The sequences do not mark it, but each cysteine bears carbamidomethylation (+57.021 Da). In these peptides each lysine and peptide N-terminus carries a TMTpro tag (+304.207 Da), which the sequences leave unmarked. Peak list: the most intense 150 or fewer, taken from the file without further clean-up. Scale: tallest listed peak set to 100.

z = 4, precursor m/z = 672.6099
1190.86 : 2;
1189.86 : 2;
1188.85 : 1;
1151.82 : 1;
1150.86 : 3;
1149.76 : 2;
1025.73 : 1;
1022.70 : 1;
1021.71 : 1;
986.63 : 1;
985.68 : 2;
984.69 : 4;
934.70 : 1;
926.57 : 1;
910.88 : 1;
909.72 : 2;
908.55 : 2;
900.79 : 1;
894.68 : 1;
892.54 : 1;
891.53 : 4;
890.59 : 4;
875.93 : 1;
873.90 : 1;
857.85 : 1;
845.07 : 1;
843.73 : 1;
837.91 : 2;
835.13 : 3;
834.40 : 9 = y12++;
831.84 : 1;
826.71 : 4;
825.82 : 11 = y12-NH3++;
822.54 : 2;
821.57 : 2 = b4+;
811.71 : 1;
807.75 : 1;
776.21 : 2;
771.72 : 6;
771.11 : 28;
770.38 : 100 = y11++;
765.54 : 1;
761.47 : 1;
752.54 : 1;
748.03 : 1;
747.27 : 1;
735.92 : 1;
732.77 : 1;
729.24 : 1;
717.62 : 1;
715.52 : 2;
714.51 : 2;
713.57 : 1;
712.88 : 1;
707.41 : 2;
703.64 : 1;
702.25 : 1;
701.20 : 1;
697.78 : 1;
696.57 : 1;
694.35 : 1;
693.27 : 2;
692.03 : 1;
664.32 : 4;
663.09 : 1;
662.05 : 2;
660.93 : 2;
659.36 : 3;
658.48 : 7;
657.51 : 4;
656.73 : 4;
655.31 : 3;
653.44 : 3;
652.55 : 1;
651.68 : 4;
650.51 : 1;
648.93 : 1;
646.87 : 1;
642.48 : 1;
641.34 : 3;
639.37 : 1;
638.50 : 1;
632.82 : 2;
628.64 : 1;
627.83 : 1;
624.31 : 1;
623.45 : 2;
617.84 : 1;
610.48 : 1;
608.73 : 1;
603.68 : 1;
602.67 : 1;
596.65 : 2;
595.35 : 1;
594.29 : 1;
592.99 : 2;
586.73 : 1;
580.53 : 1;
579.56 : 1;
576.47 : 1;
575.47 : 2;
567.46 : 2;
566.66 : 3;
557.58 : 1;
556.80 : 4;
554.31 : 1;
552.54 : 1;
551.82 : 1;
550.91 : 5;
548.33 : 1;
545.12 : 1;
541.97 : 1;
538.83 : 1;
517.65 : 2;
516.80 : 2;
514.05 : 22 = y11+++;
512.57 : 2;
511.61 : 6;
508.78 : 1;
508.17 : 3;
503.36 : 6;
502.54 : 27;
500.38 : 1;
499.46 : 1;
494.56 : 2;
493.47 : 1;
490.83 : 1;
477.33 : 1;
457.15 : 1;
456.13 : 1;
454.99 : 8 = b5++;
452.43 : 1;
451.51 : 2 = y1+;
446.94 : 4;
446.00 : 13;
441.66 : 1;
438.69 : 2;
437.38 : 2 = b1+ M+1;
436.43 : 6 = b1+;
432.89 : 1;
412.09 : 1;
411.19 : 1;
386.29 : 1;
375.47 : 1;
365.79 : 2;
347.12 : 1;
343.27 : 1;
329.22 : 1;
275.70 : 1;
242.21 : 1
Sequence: MPCQSLQPEPINTPTHTK, near certain
PTMs: only the fixed ones
Calculated monoisotopic mass: 2686.4068 Da
Intensity explained: 35%
Cleavages seen: 6 of 17
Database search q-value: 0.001
From protein: Proliferation marker protein Ki-67 (MKI67, P46013)
Protein positions: 1005-1022
Residues whose order the peaks leave open: P2-Q4, P8-T17

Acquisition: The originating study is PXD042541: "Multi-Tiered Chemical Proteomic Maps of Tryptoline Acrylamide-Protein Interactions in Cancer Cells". The biological material was derived from Homo sapiens. The protease here was trypsin. Acquired with CID fragmentation. MS2 resolution: low (0.5 m/z tolerance).